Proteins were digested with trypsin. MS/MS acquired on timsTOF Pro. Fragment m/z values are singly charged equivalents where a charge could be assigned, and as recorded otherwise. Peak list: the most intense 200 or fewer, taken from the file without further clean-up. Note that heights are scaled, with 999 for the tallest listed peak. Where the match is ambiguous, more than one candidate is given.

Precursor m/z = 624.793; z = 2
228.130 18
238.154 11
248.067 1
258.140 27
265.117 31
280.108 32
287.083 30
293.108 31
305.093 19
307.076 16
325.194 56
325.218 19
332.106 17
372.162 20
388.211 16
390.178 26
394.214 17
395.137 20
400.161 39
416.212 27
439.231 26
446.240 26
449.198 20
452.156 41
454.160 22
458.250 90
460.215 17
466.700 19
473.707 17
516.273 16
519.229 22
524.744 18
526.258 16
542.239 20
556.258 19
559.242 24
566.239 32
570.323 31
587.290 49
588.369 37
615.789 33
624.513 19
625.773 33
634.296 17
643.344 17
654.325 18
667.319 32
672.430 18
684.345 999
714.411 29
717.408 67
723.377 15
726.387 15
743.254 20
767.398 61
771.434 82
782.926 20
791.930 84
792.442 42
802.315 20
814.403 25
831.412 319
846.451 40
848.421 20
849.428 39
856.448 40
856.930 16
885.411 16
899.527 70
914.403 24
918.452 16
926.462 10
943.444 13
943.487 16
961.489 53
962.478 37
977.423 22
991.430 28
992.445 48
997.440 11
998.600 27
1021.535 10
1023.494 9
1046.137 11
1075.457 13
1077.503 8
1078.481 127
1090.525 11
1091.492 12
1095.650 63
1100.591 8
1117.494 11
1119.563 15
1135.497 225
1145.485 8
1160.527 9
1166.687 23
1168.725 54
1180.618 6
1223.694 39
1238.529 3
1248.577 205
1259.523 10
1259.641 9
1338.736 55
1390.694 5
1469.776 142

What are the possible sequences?
1. IGSC[Carbamidomethyl]FPEWPR [0.99]

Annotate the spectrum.
- 684.345: y_5
- 831.412: y_6
- 1135.497: y_9
- 1248.577: parent
- 1078.481: y_8
- 458.250: y_3
- 587.290: y_4
- 452.156: int GSC[Carbamidomethyl]F
- 400.161: b_4-H2O
- 615.789: parent-H2O++
- 667.319: y_5-NH3
- 287.083: int GSC[Carbamidomethyl]-H2O
- 991.430: y_7
- 258.140: b_3
- 416.212: y_6++
- 814.403: y_6-NH3
- 559.242: y_9-H2O++
- 977.423: b_8
- 395.137: int SC[Carbamidomethyl]F
- 305.093: int GSC[Carbamidomethyl]
- 1117.494: y_9-H2O
- 248.067: int SC[Carbamidomethyl]